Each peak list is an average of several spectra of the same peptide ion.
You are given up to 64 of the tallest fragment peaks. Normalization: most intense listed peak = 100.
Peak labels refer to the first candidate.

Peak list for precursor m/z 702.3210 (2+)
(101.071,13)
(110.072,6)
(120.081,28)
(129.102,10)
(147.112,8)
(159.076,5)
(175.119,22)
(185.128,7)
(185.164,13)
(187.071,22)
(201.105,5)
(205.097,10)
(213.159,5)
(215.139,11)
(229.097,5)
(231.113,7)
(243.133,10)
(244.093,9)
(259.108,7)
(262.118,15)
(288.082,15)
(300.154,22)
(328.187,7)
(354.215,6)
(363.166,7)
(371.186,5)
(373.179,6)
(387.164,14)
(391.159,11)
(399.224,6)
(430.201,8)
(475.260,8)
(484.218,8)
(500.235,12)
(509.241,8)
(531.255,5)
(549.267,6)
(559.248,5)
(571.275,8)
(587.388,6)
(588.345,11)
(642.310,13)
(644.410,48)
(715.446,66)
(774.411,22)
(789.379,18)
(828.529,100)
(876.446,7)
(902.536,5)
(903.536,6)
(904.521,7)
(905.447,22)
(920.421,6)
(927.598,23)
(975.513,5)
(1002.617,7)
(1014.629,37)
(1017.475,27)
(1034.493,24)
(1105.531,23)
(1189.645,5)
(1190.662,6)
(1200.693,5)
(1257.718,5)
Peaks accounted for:
* 101.071 = imm(Q)
* 110.072 = imm(H)
* 120.081 = imm(F)
* 175.119 = y1
* 231.113 = a2
* 259.108 = b2
* 387.164 = b3
* 484.218 = b4
* 500.235 = y4
* 509.241 = y9^2
* 571.275 = y5
* 642.310 = y6
* 789.379 = y7
* 920.421 = y8
* 1017.475 = y9
Top candidate: Q[Gln->pyro-Glu]FQPMFAAGMHR
Reliability: confident, 99%
Elemental formula: C63H90N18O15S2 | Monoisotopic mass: 1402.6274 Da | Share of listed intensity explained: 22% | Stretches of unproven order: Q1-F2, G9-H11

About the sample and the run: Source species: Escherichia coli. The method of fragmentation was HCD.